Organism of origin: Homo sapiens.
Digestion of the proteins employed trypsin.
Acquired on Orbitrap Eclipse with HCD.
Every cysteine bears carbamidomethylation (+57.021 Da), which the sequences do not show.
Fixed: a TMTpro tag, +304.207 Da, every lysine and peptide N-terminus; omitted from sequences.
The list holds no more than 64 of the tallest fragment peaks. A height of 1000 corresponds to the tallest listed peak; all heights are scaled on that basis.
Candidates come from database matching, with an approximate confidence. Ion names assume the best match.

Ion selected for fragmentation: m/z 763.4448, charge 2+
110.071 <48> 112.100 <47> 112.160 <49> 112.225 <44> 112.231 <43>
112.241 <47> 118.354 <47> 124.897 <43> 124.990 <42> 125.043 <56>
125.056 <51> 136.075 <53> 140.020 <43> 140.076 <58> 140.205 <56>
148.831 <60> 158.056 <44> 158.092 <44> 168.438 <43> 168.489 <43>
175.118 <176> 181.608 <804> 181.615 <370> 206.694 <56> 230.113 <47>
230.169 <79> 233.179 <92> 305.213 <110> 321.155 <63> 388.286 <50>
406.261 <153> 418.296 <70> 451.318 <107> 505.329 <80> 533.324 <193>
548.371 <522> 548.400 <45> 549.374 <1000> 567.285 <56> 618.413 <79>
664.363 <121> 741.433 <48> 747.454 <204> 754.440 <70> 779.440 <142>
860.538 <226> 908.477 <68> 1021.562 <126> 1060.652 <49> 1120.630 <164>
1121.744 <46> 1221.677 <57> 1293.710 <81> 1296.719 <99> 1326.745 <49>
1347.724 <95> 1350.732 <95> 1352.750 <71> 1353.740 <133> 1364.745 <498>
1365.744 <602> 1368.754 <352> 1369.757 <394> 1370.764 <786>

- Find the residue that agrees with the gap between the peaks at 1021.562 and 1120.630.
  The two peaks differ by 99.068; this matches valine (V), residue mass 99.068.

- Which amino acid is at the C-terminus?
  Arginine, i.e. R.

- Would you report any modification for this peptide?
  No, none.

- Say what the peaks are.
  immonium Y (136.075), y1-NH3 (158.092), y1 (175.118), cleaved tag (305.213), y2-NH3 (321.155), b1 (406.261), b2 (505.329), y4 (567.285), b3 (618.413), b4 (747.454), prec-H2O²⁺ (754.440), y6 (779.440), b5 (860.538), y7 (908.477), y8 (1021.562), b7 (1060.652), y9 (1120.630)

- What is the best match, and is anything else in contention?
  {"TVLELVTQYR": "secure"}

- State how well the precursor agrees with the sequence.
  Since the calculated m/z is 763.4491, the error works out to -5.6 ppm.

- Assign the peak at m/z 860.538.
  m/z 860.538 is due to b5, that is, the first 5 residues (TVLEL), charge 1+.

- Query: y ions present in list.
  y1, y4, y6, y7, y8 and y9.